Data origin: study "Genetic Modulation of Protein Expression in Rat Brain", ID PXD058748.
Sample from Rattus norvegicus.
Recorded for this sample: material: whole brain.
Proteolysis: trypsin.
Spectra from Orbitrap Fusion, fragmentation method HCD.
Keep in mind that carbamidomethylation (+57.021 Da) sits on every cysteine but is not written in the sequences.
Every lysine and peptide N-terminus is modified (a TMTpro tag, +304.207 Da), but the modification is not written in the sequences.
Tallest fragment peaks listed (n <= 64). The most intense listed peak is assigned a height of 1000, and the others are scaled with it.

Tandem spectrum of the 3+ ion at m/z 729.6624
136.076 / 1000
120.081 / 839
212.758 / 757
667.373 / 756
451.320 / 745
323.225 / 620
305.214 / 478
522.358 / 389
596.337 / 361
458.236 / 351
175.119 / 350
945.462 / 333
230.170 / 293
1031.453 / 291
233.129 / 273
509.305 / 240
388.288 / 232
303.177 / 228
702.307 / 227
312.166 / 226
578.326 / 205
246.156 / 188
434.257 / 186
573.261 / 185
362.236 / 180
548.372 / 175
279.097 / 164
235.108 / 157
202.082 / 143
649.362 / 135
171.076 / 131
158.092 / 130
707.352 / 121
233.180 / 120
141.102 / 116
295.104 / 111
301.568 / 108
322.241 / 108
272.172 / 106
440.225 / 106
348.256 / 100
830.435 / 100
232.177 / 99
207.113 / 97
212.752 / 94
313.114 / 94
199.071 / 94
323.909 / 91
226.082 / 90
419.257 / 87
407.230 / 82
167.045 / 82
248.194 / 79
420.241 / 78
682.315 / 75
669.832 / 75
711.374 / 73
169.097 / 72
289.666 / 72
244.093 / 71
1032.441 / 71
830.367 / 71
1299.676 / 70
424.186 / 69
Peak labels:
y1 +R 175.119
y2 +A 246.156
b1 +G 362.236
b2 +F 509.305
b3 +S 596.337
b4 +A 667.373
b5 +Y 830.435
b6 +D 945.462
y1-NH3 158.092
y4-CH4SO 458.236
y5-CH4SO 573.261
y6-CH4SO 702.307
y7-CH4SO 830.367
b3-H2O 578.326
b4-H2O 649.362
Imm-F 120.081
Imm-Y 136.076
whole tag 305.214
Peptide: GFSAYDFSNQEDEM(+15.99)AR
Certainty: 98%
Other candidates: none
Modified residues: oxidation on M14 | Elemental formula: C87[13C]7H136N22[15N]2O34S | Theoretical neutral mass: 2185.9547 Da | Explained intensity: 44% | Backbone bonds with an ion: 8 of 15 | From protein: Cathepsin O (Ctso, A0A8I6APT4) | Neutral mass: 2185.965 Da